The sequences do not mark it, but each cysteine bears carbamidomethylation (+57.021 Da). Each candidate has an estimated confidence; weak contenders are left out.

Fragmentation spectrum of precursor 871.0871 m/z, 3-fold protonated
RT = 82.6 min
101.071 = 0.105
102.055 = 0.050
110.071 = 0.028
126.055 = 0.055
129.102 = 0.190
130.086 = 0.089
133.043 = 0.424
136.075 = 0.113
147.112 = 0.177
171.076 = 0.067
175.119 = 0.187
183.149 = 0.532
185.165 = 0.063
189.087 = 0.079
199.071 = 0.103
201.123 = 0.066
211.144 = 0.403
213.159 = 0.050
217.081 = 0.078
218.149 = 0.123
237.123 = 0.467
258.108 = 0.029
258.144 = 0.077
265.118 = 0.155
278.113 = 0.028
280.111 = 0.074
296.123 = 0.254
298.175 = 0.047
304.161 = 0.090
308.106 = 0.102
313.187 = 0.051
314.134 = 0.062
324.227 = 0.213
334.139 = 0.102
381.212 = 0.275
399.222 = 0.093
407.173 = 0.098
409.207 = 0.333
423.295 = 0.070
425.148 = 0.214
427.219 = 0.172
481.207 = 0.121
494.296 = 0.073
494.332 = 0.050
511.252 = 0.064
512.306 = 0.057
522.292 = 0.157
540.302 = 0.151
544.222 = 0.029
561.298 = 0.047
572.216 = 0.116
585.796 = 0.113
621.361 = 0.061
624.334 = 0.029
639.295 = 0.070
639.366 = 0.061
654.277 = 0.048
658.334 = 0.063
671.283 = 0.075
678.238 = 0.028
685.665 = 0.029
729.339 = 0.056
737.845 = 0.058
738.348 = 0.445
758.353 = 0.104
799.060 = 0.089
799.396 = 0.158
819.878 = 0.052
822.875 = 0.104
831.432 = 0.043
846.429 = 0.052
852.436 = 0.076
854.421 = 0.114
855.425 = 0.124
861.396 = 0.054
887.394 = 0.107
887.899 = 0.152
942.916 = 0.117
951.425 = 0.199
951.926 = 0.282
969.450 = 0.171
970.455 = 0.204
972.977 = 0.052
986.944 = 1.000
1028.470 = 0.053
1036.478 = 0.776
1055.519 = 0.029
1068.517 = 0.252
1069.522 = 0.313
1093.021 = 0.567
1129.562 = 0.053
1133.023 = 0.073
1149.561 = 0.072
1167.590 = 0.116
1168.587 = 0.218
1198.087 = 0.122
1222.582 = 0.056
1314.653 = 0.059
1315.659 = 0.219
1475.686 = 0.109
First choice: ESPIIVAQEETEDANEEAPLRDR
How sure: 0.99
Also possible: nothing close
Modified residues: none | Chemical formula: C108H175N31O44 | Precursor mass error: -0.6 ppm | Neutral mass: 2610.239 Da
Peak assignments:
101.07 → imm. Q
102.06 → a1
175.12 → y1
189.09 → a2
199.07 → b2-H2O
217.08 → b2
296.12 → b3-H2O
298.18 → internal SPI
314.13 → b3
324.23 → internal PII
399.22 → a4
409.21 → b4-H2O
423.30 → internal PIIV
427.22 → b4
494.33 → internal PIIVA
512.31 → a5
522.29 → b5-H2O
540.30 → b5
585.80 → y10^2+
621.36 → b6-H2O
639.37 → b6
758.35 → y13^2+
799.06 → y21^3+
799.40 → y21^3+ 13C
822.88 → y14^2+
887.39 → y15^2+
887.90 → y15^2+ 13C
942.92 → y16-NH3^2+
951.43 → y16^2+
951.93 → y16^2+ 13C
986.94 → y17^2+
1036.48 → y18^2+
1093.02 → y19^2+
1149.56 → y20^2+
1198.09 → y21^2+

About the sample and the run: The sample originates from Homo sapiens. The peptide ions were fragmented by HCD.